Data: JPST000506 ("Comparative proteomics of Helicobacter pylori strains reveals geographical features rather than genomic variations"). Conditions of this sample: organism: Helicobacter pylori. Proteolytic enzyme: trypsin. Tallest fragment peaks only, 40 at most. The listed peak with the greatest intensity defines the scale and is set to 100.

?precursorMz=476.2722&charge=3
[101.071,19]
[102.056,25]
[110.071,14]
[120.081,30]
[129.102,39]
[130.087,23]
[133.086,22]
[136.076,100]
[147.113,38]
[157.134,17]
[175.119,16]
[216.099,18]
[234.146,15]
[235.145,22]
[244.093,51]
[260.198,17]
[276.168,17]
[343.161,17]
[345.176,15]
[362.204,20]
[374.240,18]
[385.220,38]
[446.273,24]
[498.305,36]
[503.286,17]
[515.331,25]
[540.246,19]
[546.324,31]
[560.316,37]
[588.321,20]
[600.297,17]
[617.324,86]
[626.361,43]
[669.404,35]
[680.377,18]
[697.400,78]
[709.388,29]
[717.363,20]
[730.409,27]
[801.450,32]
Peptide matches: {"IRDIQALNENLK": "almost certain, 99%"}
Precursor error: +0.6 ppm
Intensity explained: 57%
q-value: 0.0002
Order not fixed by the main ion series: I1-D3
Assignments: 617.324 -> y5 | 697.400 -> b6 | 244.093 -> int(NE) | 626.361 -> b5 | 129.102 -> y1-18 | 147.113 -> y1 | 385.220 -> b3 | 498.305 -> b4 | 669.404 -> a6 | 801.450 -> y7 | 730.409 -> y6 | 102.056 -> imm. E | 130.087 -> y1-17 | 101.071 -> imm. Q | 680.377 -> b6-17 | 374.240 -> y3 | 216.099 -> int(NE-28) | 600.297 -> y5-17 | 503.286 -> y4 | 260.198 -> y2